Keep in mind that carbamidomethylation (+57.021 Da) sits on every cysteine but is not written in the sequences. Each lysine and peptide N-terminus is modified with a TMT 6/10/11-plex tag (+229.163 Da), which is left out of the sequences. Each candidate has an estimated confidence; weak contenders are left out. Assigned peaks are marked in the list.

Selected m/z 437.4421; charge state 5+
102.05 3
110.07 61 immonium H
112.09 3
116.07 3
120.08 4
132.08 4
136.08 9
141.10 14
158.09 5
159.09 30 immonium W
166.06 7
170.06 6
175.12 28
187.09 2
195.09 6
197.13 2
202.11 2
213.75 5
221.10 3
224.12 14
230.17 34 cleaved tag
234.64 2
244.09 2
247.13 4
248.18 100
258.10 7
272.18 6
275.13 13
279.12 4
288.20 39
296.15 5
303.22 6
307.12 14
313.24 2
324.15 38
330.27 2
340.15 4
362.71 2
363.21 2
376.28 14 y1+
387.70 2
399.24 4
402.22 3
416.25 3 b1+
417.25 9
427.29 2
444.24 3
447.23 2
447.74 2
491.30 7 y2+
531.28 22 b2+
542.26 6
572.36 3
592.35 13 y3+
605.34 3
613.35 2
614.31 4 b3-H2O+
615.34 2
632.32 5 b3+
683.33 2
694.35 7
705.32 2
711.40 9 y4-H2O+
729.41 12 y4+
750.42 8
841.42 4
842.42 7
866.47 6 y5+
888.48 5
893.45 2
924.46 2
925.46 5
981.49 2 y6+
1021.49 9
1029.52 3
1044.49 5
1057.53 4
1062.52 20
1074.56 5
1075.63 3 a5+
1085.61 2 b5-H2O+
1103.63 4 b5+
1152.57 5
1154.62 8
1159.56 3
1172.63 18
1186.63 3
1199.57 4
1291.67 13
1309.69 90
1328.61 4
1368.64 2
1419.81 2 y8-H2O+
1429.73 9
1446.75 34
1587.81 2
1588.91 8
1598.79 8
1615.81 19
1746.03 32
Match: WDTNKVDHHTDK (near certain)
Modifications: only the fixed ones; Molecular formula: C88[13C]12H154N23[15N]3O28; Bonds covered: 10 of 11; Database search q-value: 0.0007; Source protein: Coagulation factor XIII A chain (F13A1, P00488); Organism: Homo sapiens; Observed mass: 2182.174 Da; Order not shown by the fragments: N4-K5

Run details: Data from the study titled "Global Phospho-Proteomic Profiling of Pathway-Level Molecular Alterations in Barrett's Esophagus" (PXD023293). The biological source of the sample is Homo sapiens. Conditions of this sample: material: esophageal biopsy; multiplexed: Barrett's esophagus, paired adjacent normal and non-Barrett's control biopsies. The protease here was trypsin. Measured on Q Exactive HF-X. Processing: isotope clusters collapsed and converted to charge 1; other peaks left as measured.